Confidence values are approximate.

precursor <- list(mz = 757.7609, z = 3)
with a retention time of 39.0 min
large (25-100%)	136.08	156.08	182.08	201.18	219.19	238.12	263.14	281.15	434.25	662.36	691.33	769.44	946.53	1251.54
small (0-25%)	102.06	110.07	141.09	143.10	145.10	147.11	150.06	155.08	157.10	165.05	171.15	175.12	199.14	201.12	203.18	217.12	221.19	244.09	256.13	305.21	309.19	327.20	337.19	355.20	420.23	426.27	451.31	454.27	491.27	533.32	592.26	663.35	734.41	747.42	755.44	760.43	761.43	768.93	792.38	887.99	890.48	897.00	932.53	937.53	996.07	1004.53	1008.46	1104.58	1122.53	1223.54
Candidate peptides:
  (itraq8)-EVEVENTK(itraq8)PGTVVVY: confident, 99%
Monoisotopic mass: 2270.2619 Da
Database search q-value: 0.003
Specificity: one end was not made by the enzyme
Residues whose order the peaks leave open: T7-K8, P9-T11
Annotated peaks: 102.06: imm(E), 136.08: imm(Y), 182.08: y1, 238.12: int. PGT-H2O, 256.13: int. PGT, 281.15: y2, 355.20: int. PGTV, 434.25: b1, 454.27: int. PGTVV, 533.32: b2, 662.36: b3, 734.41: y7, 760.43: b8-H2O^2, 761.43: b4, 769.44: b8^2, 887.99: b11-H2O^2, 890.48: b5, 897.00: b11^2, 937.53: b12-H2O^2, 946.53: b12^2, 996.07: b13^2, 1004.53: b6

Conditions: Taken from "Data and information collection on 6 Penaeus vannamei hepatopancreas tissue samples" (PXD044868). Derived from Penaeus vannamei. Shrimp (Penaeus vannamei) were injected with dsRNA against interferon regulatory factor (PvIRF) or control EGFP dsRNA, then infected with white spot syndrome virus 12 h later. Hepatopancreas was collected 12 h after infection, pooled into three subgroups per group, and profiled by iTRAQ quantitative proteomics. Sample details: material: hepatopancreas; treatment: white spot syndrome virus infection; time: 12 h post infection. Protein digestion was performed with trypsin. Source instrument: Q Exactive HF.